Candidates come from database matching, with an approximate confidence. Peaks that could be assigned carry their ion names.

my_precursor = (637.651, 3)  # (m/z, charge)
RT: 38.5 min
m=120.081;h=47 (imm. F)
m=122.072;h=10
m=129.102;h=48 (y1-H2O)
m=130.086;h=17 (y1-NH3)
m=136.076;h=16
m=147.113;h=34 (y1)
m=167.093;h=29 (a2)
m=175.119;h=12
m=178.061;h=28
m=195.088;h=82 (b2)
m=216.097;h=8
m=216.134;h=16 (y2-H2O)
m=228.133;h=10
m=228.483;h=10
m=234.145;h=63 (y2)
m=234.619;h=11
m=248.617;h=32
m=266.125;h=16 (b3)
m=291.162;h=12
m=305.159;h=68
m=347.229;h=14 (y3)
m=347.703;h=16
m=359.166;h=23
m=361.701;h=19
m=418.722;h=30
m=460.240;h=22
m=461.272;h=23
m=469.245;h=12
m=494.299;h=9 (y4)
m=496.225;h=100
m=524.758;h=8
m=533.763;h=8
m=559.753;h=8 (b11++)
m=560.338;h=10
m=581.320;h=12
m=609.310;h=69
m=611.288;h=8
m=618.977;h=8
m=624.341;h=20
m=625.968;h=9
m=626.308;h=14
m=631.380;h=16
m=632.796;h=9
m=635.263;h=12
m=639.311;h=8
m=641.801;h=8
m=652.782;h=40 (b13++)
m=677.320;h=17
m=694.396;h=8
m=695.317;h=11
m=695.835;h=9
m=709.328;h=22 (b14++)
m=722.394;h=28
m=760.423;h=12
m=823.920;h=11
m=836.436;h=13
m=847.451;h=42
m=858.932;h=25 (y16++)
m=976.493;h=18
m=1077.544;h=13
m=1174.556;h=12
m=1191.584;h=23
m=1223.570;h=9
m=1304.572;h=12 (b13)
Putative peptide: GHAGNPRDPTDEGIFISK
How sure: 90%
Monoisotopic mass: 1909.9282 Da; Backbone bonds with an ion: 8 of 17; Species: Homo sapiens

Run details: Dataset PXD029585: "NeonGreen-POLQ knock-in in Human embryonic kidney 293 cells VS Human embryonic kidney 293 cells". Source organism: Homo sapiens. Sample conditions: strain: HEK-293T; material: nuclear extract; extract: mNeonGreen-Trap immunoprecipitation. Enzymatic digestion was performed using trypsin. How were the spectra acquired? On Orbitrap Exploris 480, using HCD.